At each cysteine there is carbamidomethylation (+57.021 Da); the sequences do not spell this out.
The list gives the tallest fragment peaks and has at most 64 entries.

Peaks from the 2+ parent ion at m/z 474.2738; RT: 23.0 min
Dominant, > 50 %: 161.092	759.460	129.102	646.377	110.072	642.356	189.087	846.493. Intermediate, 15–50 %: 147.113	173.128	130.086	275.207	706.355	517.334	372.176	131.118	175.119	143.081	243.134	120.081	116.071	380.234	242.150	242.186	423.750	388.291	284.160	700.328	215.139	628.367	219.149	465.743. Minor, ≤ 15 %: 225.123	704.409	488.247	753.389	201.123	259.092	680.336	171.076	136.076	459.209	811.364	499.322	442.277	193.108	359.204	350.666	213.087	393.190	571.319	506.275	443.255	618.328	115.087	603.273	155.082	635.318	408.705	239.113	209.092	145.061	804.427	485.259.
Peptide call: TSLEELKK
How sure: 0.90
Alternative assignments: TSIEEIKK (confidence 0.10)
I/L variants: identical fragment masses.
Theoretical neutral mass: 946.5335 Da
Mass error: -0.5 ppm
Matched intensity: 61%
Cleavages seen: 7 of 7
Residues whose order the peaks leave open: none
Assignments for the first candidate: 147.11 y1, 275.21 y2, 388.29 y3, 517.33 y4, 646.38 y5, 759.46 y6, 380.23 y6++, 846.49 y7, 423.75 y7++, 189.09 b2, 129.10 y1-H2O, 130.09 y1-NH3, 499.32 y4-H2O, 628.37 y5-H2O, 171.08 b2-H2O, 284.16 b3-H2O, 161.09 a2, 173.13 int(SL-CO), 201.12 int(SL), 215.14 int(LE-CO), 225.12 int(LE-H2O), 242.19 int(LK), 243.13 int(LE), 259.09 int(EE), 372.18 int(LEE), 459.21 int(SLEE), 485.26 int(LEEL)
Another precursor seems to contribute: LQAEIAM(+15.99)R (2+), giving 175.12 y1, 242.15 b2, 393.19 y3, 506.28 y4, 635.32 y5, 706.36 y6

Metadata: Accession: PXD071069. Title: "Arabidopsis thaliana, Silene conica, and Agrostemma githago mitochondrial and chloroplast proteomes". Conditions of this sample: organism: Arabidopsis thaliana; strain: Col-0; material: purified chloroplasts from rosette leaves; time: about 9 weeks after sowing; medium: potting mix, short day (10 h light); extract: PreOmics iST lysis, S-trap tryptic digest. Protein digestion was performed with trypsin. Data were collected with HCD fragmentation on Q Exactive HF.